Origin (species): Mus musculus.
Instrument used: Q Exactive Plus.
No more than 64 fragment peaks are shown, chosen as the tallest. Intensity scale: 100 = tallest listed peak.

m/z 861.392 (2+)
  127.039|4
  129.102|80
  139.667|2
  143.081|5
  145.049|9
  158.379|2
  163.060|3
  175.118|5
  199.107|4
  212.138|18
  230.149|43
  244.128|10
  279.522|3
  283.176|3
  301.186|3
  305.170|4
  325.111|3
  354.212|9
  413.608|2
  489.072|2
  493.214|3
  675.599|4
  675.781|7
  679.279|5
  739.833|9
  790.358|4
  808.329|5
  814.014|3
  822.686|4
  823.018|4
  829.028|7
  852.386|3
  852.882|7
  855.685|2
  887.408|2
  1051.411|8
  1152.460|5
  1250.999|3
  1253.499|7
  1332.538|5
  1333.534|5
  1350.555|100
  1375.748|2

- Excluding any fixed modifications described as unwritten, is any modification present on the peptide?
  Yes. Modification(s): carbamidomethylation on C14.

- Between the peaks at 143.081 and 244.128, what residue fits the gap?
  The peaks are 101.047 apart, matching threonine (T) with residue mass 101.048.

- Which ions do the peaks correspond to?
  175.118: y1, 493.214: y4, 679.279: y6, 808.329: y7, 1051.411: y9, 1152.460: y10, 1253.499: y11, 1350.555: y12, 675.781: y12(2+), 739.833: y13(2+), 790.358: y14(2+), 143.081: b2, 244.128: b3, 1332.538: y12-H2O, 1333.534: y12-NH3, 354.212: b4-H2O, 852.386: prec-H2O(2+), 852.882: prec-NH3(2+), 199.107: internal-PT, 212.138: internal-TK-H2O, 230.149: internal-TK, 283.176: internal-ATK-H2O, 301.186: internal-ATK

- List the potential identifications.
  AATKPTTNEEGESC[Carbamidomethyl]AR
Confidence: 99%
Other possibilities: none in contention